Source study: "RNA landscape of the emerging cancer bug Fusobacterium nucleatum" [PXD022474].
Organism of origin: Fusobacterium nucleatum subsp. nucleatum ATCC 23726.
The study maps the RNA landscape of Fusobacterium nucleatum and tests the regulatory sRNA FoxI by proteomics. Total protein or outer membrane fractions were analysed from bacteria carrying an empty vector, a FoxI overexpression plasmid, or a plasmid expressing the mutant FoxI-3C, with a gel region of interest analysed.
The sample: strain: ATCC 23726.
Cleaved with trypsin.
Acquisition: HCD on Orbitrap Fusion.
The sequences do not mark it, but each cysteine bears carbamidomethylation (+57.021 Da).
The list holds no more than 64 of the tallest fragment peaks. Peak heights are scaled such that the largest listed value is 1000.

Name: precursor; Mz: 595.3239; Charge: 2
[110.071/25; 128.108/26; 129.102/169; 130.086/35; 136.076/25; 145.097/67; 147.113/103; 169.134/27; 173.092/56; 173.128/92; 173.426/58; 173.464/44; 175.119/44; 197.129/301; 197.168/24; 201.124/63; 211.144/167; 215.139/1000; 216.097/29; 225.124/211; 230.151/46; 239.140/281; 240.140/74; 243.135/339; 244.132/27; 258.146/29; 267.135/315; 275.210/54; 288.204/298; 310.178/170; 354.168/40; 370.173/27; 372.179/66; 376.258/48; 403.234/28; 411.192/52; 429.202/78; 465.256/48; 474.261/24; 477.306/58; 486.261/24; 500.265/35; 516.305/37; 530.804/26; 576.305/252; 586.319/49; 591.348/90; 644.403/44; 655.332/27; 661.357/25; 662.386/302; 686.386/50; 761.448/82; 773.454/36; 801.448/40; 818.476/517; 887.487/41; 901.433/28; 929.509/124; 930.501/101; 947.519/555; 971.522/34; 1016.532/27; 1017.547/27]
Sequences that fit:
1. [Acetyl]-SLEGVANTTKK - moderate, 75%
Fragment matches:
* 129.102 = y(1)-H2O
* 130.086 = y(1)-NH3
* 147.113 = y(1)
* 215.139 = a(2)
* 216.097 = int(NT)
* 225.124 = b(2)-H2O
* 230.151 = int(TK)
* 243.135 = b(2)
* 275.210 = y(2)
* 354.168 = b(3)-H2O
* 372.179 = b(3)
* 376.258 = y(3)
* 411.192 = b(4)-H2O
* 429.202 = b(4)
* 465.256 = y(9)-H2O++
* 474.261 = y(9)++
* 477.306 = y(4)
* 530.804 = y(10)++
* 586.319 = p-H2O++
* 591.348 = y(5)
* 662.386 = y(6)
* 761.448 = y(7)
* 801.448 = y(8)-NH3
* 818.476 = y(8)
* 929.509 = y(9)-H2O
* 930.501 = y(9)-NH3
* 947.519 = y(9)